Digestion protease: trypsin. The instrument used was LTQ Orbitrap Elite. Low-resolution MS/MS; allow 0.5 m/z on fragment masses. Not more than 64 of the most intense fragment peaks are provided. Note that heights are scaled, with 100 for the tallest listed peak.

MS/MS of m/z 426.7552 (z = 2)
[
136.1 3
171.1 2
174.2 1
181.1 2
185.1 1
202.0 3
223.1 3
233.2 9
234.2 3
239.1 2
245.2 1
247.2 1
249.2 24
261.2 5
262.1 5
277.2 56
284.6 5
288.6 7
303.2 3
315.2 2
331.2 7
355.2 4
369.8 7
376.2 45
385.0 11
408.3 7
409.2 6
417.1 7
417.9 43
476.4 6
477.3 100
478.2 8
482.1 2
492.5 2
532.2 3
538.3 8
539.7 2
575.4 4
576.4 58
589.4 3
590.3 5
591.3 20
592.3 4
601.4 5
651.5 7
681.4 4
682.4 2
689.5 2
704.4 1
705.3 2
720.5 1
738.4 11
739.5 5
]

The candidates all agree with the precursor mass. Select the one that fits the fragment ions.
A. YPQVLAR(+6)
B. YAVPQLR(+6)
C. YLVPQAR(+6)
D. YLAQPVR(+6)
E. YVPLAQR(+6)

C = YLVPQAR(+6). Matches (b and y ions) = 5 for A, 2 for B, 9 for C, 6 for D and 4 for E.

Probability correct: 98%
Ions assigned: 249.2 is a(2) | 277.2 is b(2) | 376.2 is b(3) | 417.9 is precursor-18^2+ | 477.3 is y(4) | 478.2 is y(4) isotope | 576.4 is y(5) | 601.4 is b(5) | 689.5 is y(6)